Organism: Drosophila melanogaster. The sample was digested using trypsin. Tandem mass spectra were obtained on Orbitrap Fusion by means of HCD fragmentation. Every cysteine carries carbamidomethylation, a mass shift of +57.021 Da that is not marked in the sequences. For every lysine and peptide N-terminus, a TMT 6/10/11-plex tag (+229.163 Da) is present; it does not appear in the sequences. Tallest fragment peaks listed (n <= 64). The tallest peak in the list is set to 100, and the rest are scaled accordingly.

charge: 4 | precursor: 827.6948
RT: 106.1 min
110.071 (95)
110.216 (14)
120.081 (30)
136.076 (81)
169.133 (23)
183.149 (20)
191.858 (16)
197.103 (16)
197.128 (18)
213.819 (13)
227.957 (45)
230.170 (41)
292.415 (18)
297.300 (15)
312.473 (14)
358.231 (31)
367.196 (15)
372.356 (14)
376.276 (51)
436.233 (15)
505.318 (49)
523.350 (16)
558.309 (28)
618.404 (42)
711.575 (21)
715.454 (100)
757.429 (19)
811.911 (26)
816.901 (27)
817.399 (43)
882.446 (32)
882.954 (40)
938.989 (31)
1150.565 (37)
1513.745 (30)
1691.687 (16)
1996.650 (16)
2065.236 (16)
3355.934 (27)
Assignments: {"y(1)": 376.276, "y(2)": 505.318, "y(3)": 618.404, "y(4)": 715.454, "y(4)^2": 358.231, "b(5)": 757.429, "b(8)": 1150.565, "b(11)": 1513.745, "b(13)^2": 882.446, "b(14)^2": 938.989, "b(12)-H2O^2": 816.901, "PV-CO internal": 169.133, "PV internal": 197.128, "imm H": 110.071, "imm F": 120.081, "imm Y": 136.076, "whole tag": 230.170, "b(12)-H2O^2 isotope": 817.399, "b(13)^2 isotope": 882.954}
Proposed sequence: EVGIEFMDLYSHLIPVYEVEPLEK
Confidence: 90%
Modified residues: only the fixed ones
Molecular formula: C149[13C]8H241N29[15N]2O44S
Matched intensity: 68%
Cleavages seen: 9 of 23
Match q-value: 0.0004
Protein match: Pre-mRNA-processing-splicing factor 8 (Prp8, A1Z8U0)
Position in protein: 953-976
Organism: Drosophila melanogaster
Neutral mass: 3306.750 Da
Order taken from the database: E1-E5, F6-D8, L9-S11, H12-L13, P15-E20